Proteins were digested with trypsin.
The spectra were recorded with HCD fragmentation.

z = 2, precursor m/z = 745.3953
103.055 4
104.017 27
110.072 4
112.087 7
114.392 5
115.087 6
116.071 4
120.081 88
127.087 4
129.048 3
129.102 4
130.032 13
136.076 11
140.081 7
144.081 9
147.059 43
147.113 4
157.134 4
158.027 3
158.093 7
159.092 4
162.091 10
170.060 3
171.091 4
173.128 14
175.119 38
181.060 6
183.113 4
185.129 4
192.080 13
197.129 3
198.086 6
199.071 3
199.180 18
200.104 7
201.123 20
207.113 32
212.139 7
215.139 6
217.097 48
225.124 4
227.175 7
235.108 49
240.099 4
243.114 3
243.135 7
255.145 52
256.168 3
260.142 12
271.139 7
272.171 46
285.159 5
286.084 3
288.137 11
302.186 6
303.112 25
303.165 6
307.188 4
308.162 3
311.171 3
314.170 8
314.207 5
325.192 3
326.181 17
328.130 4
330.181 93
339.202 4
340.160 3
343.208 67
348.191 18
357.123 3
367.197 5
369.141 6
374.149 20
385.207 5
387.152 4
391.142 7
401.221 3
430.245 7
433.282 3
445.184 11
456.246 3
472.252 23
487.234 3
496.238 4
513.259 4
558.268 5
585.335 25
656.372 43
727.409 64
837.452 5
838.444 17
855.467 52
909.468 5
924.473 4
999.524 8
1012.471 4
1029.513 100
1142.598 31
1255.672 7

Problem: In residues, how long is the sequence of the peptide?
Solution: It contains 13 residues.

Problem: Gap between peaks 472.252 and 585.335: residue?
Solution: The gap amounts to 113.083; the matching residue is leucine or isoleucine (L/I) at residue mass 113.084.

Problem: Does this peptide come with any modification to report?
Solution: Yes: propionamide on C5.

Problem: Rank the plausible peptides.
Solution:
#1 FSLLC(pam)QAALEAPR, probability 0.90

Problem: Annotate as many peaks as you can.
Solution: 112.087 imm R-NH3 | 120.081 imm F | 157.134 internal AL-CO | 158.093 y1-NH3 | 173.128 internal SL-CO | 175.119 y1 | 183.113 internal SL-H2O | 185.129 internal AL | 199.180 internal LL-CO | 200.104 internal QA | 201.123 internal SL | 207.113 a2 | 215.139 internal LE-CO | 217.097 b2-H2O | 225.124 internal LE-H2O | 227.175 internal LL | 235.108 b2 | 243.135 internal LE | 255.145 y2-NH3 | 260.142 internal LC(pam)-CO | 271.139 internal QAA | 272.171 y2 | 288.137 internal LC(pam) | 303.112 internal C(pam)Q | 314.170 internal ALE | 314.207 internal SLL | 326.181 y3-NH3 | 330.181 b3-H2O | 343.208 y3 | 348.191 b3 | 374.149 internal C(pam)QA | 385.207 internal AALE | 401.221 internal LLC(pam) | 445.184 internal C(pam)QAA | 472.252 y4 | 487.234 internal LC(pam)QA | 585.335 y5 | 656.372 y6 | 727.409 y7 | 837.452 y8-H2O | 838.444 y8-NH3 | 855.467 y8 | 1029.513 y9 | 1142.598 y10 | 1255.672 y11

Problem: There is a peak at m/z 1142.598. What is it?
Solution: The identity of the m/z 1142.598 peak is y10: the last 10 residues (LCQAALEAPR), charge 1+.

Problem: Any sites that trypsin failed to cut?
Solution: There are none.

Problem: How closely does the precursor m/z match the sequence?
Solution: We calculate m/z 745.3952, so the error is +0.1 ppm.